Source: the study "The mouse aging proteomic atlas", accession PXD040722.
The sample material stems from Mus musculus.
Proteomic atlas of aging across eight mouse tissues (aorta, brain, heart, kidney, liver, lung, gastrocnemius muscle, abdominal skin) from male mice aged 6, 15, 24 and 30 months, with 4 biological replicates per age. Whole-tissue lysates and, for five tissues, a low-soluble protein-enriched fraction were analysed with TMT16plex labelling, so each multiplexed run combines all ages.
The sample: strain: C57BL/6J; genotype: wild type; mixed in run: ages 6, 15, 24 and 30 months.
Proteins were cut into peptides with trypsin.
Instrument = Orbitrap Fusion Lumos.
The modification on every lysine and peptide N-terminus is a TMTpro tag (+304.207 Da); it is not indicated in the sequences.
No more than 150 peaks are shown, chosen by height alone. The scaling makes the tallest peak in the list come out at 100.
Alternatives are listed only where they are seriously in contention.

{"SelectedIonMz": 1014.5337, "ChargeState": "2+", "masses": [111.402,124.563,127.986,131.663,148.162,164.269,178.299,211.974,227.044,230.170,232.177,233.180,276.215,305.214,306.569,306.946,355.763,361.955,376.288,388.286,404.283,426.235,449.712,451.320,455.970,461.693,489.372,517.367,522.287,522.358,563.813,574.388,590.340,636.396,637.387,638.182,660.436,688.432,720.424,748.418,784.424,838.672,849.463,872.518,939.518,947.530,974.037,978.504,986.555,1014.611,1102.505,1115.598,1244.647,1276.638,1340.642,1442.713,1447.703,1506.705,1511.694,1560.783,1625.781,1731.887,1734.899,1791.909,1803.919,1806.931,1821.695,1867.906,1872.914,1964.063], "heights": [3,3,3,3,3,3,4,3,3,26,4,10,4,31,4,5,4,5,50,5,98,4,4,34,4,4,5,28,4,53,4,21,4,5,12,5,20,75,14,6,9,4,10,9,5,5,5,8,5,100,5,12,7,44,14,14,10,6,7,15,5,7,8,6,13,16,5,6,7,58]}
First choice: VLGNPSNEEM[Oxidation]N[Deamidated]AK
Assignment confidence: 0.99
Other candidates: nothing close
PTMs: oxidation on M10 and deamidation on N11
Elemental formula: C73[13C]14H144N18[15N]4O30S
Monoisotopic mass: 2027.0491 Da
Error: +1.9 ppm
Share of listed intensity explained: 61%
Bond coverage: 11 of 12
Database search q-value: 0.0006
Protein match: Myosin light chain 1/3, skeletal muscle isoform (Myl1, P05977)
Location: 88-100
Taxon: Mus musculus
Fragment matches: 305.214 [intact tag], 376.288 [a1], 404.283 [b1], 451.320 [y1], 489.372 [a2], 517.367 [b2], 522.358 [y2], 574.388 [b3], 637.387 [y3], 660.436 [a4], 688.432 [b4], 720.424 [y4-CH4SO], 784.424 [y4], 849.463 [y5-CH4SO], 872.518 [b6], 978.504 [y6-CH4SO], 986.555 [b7], 1115.598 [b8], 1244.647 [b9], 1276.638 [y9-CH4SO], 1340.642 [y9], 1442.713 [b11-CH4SO], 1447.703 [y11-CH4SO], 1506.705 [b11], 1511.694 [y11], 1560.783 [y12-CH4SO]